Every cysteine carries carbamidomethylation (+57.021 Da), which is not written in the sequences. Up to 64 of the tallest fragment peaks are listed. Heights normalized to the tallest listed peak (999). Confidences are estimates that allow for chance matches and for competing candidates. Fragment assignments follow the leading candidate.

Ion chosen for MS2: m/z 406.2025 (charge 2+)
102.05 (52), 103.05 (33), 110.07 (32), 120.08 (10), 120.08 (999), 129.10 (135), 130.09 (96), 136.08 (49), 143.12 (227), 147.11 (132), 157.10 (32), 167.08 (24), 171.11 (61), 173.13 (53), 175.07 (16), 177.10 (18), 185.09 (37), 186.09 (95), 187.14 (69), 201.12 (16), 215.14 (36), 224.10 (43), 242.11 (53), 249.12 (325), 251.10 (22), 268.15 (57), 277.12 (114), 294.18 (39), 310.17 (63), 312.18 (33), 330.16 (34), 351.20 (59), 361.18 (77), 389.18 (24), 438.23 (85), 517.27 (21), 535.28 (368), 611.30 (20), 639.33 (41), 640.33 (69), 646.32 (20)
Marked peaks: F immonium (120.08); y5 (535.28); a2 (249.12); y1-H2O (129.10); y1 (147.11); b2 (277.12); y1-NH3 (130.09); y4 (438.23); y3 (351.20); y5^2 (268.15); int(PSG) (242.11); E immonium (102.05); int(PSG-H2O) (224.10); y2 (294.18); int(PS) (185.09); int(PS-CO) (157.10); int(PS-H2O) (167.08); int(PSGF) (389.18); y5-H2O (517.27); y6-H2O (646.32)
Match: FEPSGFK (confidence 0.99)
Formula: C39H54N8O11 | Calculated mass: 810.3912 Da | Backbone bonds with an ion: 5 of 6 | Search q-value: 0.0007 | Precursor neutral mass: 810.390 Da | Order not fixed by the main ion series: F1-E2

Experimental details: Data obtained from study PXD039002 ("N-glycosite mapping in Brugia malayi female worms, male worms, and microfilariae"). Organism of origin: Brugia malayi. Sample conditions: material: whole worms; time: adult female; treatment: PNGase F deglycosylation in 18O water; extract: total tryptic peptides (no enrichment). Protease: trypsin. These are HCD spectra acquired on Q Exactive.